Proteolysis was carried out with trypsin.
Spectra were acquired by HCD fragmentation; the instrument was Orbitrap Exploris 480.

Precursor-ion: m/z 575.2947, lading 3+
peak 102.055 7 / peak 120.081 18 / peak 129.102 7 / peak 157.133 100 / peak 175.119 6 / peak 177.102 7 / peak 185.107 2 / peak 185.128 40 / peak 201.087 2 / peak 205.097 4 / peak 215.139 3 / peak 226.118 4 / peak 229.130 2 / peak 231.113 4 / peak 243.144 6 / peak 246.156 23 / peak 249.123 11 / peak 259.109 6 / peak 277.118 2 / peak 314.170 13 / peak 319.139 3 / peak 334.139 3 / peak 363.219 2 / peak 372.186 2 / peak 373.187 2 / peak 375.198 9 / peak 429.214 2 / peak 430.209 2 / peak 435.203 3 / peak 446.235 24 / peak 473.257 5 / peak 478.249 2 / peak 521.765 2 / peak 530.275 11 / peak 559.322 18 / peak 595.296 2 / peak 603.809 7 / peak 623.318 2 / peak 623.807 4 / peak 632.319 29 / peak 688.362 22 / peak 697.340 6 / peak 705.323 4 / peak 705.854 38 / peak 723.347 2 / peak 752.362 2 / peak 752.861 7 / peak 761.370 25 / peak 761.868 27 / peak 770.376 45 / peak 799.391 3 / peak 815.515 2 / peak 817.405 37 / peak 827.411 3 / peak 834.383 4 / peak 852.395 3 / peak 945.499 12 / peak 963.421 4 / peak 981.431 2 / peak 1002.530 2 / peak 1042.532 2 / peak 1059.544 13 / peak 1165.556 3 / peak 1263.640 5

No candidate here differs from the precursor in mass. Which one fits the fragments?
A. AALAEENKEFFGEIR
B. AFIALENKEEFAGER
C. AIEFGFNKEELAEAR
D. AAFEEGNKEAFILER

C, AIEFGFNKEELAEAR. The number of matched b and y ions is 2 for A, 1 for B, 19 for C and 1 for D.

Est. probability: 0.99
Matched peaks:
y1 +R 175.119
y2 +A 246.156
y3 +E 375.198
y4 +A 446.235
y5 +L 559.322
y6 +E 688.362
y7 +E 817.405
y8 +K 945.499
y8^2+ 473.257
y9 +N 1059.544
y9^2+ 530.275
y10^2+ +F 603.809
y11 +G 1263.640
y11^2+ 632.319
y12^2+ +F 705.854
y13^2+ +E 770.376
b2 +AI 185.128
b3 +E 314.170
b10 1165.556
y2-17 229.130
y7-18 799.391
y9-17^2+ 521.765
y10-17^2+ 595.296
y11-18^2+ 623.318
y11-17^2+ 623.807
y12-17^2+ 697.340
y13-17^2+ 761.868
a2 157.133
internal FG-28 177.102
internal AE 201.087
internal FG 205.097
internal NK 243.144
internal EF-28 249.123
internal EF-18 259.109
internal EF 277.118
internal GFN 319.139
internal EFG 334.139
internal NKE 372.186
E immonium 102.055
F immonium 120.081